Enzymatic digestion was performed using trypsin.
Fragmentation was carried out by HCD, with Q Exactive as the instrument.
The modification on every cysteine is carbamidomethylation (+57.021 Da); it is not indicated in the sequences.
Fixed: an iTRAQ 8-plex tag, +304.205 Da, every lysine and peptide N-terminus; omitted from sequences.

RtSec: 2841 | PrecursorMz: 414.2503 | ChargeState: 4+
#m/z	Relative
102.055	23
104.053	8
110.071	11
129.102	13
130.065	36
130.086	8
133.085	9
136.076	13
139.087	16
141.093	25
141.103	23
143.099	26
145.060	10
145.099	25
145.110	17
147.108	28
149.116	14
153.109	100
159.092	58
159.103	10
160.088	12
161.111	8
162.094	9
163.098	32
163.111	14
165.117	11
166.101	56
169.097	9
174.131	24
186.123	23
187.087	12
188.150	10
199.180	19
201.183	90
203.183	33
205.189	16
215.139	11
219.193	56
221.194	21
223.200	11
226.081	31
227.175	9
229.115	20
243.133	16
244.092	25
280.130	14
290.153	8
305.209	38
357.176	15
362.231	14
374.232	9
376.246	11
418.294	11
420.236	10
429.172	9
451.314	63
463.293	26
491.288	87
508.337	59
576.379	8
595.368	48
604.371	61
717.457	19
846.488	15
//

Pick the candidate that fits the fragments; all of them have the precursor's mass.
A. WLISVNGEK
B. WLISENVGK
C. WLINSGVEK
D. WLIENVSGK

Choice D (WLIENVSGK). b and y ions that find a matching peak: 4 for A, 5 for B, 4 for C and 7 for D.

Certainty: secure
Fragment assignments:
mz,ion
102.06,imm(E)
159.09,imm(W)
305.21,whole tag
357.18,int(IEN)
451.31,y1
463.29,a1
491.29,b1
508.34,y2
576.38,a2
595.37,y3
604.37,b2
717.46,b3
846.49,b4